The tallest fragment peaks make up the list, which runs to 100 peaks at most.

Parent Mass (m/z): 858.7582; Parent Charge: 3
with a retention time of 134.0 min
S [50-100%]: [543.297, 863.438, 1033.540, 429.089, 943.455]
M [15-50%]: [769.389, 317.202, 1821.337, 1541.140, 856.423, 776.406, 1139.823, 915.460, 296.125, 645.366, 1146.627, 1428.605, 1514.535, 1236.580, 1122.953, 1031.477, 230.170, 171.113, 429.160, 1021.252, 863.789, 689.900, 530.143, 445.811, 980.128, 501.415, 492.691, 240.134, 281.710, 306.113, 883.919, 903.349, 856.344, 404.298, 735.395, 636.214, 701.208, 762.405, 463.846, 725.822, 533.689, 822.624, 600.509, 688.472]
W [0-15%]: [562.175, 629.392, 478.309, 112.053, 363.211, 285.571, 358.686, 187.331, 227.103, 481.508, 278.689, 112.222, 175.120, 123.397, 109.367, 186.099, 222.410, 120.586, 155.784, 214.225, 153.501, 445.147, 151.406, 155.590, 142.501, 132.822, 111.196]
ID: [TMT6plex]-SPEPESSPTDDGLGLSMSLAQAR
Confidence: 0.99
Modifications: a TMT 6/10/11-plex tag on the N-terminus | Formula: C104[13C]4H177N28[15N]O41S | Error: +1.8 ppm | Intensity explained: 37% | Bonds covered: 11 of 22 | Protein match: Na(+)/H(+) exchange regulatory cofactor NHE-RF (A0A3Q2GJW4) | Position in protein: 312-334 | Stretches of unproven order: P2-E3, P4-E5, P8-G12, G14-L15, S18-A22
Annotated peaks:
y1: 175.120
tag ion: 230.170
SMS internal: 306.113
b1: 317.202
PTDD internal: 429.160
b3: 543.297
y6: 645.366
b5: 769.389
y7: 776.406
b6: 856.423
y8: 863.438
a7: 915.460
b7: 943.455
y10: 1033.540
y11: 1146.627

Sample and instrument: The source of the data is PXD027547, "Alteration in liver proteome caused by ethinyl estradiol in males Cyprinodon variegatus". The sample was obtained from Cyprinodon variegatus. Recorded for this sample: run type: fraction series; material: liver; sex: male; TMT mix: 5 ethinyl estradiol 100 ng/L pools and 5 solvent control (DMSO) pools; time: 7 days exposure. Digest: trypsin. Note that the instrument was LTQ Orbitrap Elite.